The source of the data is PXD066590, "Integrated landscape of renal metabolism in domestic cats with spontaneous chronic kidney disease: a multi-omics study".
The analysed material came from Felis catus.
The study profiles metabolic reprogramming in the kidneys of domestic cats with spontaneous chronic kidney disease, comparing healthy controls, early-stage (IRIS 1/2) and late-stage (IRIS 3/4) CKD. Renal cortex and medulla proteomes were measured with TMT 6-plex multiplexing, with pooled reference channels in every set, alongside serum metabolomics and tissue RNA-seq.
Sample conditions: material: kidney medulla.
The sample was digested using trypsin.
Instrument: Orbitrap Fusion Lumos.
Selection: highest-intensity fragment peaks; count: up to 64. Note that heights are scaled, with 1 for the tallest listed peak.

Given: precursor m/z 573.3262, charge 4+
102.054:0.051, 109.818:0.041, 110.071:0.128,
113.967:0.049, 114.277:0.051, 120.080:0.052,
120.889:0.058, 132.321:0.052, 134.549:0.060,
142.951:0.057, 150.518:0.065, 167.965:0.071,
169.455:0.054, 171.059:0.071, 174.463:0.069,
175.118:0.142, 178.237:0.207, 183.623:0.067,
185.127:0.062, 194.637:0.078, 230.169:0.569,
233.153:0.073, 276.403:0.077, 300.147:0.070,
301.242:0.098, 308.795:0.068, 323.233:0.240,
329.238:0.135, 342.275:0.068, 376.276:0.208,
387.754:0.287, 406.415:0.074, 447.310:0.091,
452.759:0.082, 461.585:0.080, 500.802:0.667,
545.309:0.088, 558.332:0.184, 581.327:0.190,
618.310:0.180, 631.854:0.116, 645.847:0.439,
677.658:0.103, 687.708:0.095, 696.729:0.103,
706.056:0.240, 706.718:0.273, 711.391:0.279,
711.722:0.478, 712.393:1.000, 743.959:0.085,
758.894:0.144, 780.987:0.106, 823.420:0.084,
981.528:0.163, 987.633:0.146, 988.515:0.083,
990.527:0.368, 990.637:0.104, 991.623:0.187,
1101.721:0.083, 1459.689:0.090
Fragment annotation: 175.12 = y1; 323.23 = y3++; 387.75 = y4++; 500.80 = y6++; 743.96 = y8++; 558.33 = y9+++; 981.53 = y11++; 329.24 = b1; 618.31 = b3; 581.33 = b5++; 645.85 = b6++; 758.89 = b8++; 823.42 = b9++; 706.06 = b11+++; 301.24 = a1; 102.05 = imm. E; 230.17 = intact tag
Candidate sequences:
* (tmt)-VC(cam)EWK(tmt)EPEELK(tmt)R | 99%
PTMs: a TMT 6/10/11-plex tag on the N-terminus, carbamidomethylation on C2, a TMT 6/10/11-plex tag on K5 and a TMT 6/10/11-plex tag on K11 | Calculated mass: 2289.2760 Da | Mass error: -0.1 ppm | Matched intensity: 40% | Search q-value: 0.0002 | Source protein: Cysteine sulfinic acid decarboxylase (CSAD, A0ABI8AMP6) | Location: 90-101 | Measured neutral mass: 2289.276 Da | Order taken from the database: C2-E3, P7-E8, L10-K11